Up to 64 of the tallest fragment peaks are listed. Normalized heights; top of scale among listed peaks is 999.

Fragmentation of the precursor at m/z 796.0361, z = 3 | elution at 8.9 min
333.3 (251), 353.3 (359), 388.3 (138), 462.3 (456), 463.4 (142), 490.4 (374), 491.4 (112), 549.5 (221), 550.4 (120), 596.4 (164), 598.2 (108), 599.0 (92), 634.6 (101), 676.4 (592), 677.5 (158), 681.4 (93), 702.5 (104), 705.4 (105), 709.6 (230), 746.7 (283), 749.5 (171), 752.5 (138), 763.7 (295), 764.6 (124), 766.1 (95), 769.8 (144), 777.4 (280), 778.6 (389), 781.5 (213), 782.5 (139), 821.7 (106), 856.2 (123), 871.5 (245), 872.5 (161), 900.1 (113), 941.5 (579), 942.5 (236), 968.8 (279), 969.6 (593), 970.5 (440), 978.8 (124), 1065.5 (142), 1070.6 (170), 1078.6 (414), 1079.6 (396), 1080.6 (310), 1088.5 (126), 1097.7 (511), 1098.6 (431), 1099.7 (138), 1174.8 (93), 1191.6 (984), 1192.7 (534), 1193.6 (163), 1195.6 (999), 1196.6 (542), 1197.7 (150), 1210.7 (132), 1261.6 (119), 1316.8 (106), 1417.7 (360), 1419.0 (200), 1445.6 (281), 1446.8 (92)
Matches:
1) [+144.1021]-AHHGEAGHHLPEPS[+79.9663]SRETGR | 0.50
2) [+144.1021]-AHHGEAGHHLPEPSS[+79.9663]RETGR | 0.40
3) [+144.1021]-AHHGEAGHHLPEPSSRET[+79.9663]GR | 0.05
Source protein: Stanniocalcin-2 (STC2, O76061)
Organism: Homo sapiens
Assigned peaks under the best match: [(1195.6, "y10+"), (1191.6, "b10+"), (969.6, "y8+"), (676.4, "b5+"), (941.5, "b8+"), (1196.6, "y10+ iso1"), (1192.7, "b10+ iso1"), (462.3, "y4+"), (970.5, "y8+ iso1"), (1078.6, "b9+"), (490.4, "b3+"), (1417.7, "b12+"), (353.3, "b2+"), (763.7, "precursor-H3PO4+++"), (1445.6, "y12+"), (968.8, "y18-H3PO4++"), (333.3, "y3+"), (871.5, "y8-H3PO4+ or y16-H3PO4++"), (942.5, "b8+ iso1"), (709.6, "b12++"), (549.5, "y10-H3PO4++"), (596.4, "b10++"), (677.5, "b5+ iso1"), (463.4, "y4+ iso1"), (1210.7, "y11-H3PO4+"), (978.8, "b17-H3PO4++"), (856.2, "y15++"), (900.1, "y17-H3PO4++"), (491.4, "b3+ iso1"), (598.2, "y10++"), (705.4, "y6+")]

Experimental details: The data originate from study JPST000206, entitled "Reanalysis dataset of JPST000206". Sample source (organism): Homo sapiens. IMAC phosphopeptide enrichment, iTRAQ labelling (metastatic 116/117, parent 114/115), SCX fractionation, reversed-phase LC-MS/MS on LTQ Orbitrap Velos with HCD or CID fragmentation. Sample conditions: strain: HCT116; material: cells; extract: IMAC phosphopeptide enrichment; itraq mix: metastatic clone (116, 117) and non-metastatic parent clone (114, 115). Protease: trypsin. Acquisition was done on LTQ Orbitrap Velos. Fragment masses are of low resolution, good to about 0.5 m/z.